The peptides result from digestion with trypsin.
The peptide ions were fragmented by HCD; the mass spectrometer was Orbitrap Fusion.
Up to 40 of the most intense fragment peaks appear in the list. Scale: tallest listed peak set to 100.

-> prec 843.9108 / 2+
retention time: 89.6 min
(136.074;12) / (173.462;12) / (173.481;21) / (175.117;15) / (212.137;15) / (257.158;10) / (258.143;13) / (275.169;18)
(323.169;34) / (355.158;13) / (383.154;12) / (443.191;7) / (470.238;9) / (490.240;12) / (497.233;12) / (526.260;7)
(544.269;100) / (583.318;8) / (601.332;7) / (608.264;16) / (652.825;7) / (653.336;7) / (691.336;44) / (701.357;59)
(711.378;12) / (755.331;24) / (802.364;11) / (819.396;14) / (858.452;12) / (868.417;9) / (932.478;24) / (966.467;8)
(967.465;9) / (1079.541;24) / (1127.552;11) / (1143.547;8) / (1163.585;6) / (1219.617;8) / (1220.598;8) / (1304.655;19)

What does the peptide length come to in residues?
Residues: 15.

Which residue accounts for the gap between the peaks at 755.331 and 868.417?
Taking the difference yields 113.086, in agreement with leucine or isoleucine (L/I), residue mass 113.084.

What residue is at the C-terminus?
Lysine, symbol K.

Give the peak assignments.
257.16: y2-H2O+
258.14: y2-NH3+
275.17: y2+
323.17: internal-PPQ
355.16: a4+
383.15: b4+
470.24: internal-PPQF
526.26: y5-H2O+
544.27: y5+
583.32: internal-PPQFL
608.26: b6+
652.83: y11++
691.34: y6+
701.36: y12++
711.38: internal-PPQFLQ
755.33: b7+
802.36: y7-NH3+
819.40: y7+
868.42: b8+
932.48: y8+
1079.54: y9+
1143.55: b10+
1304.66: y11+

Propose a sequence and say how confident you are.
(-17.03)-QSSPPQFLQFPGDQK
How sure: firm, 99%
Also possible: none found

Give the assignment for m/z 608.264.
m/z 608.264 is identified as b6+, representing the first 6 residues (QSSPPQ), charge 1+.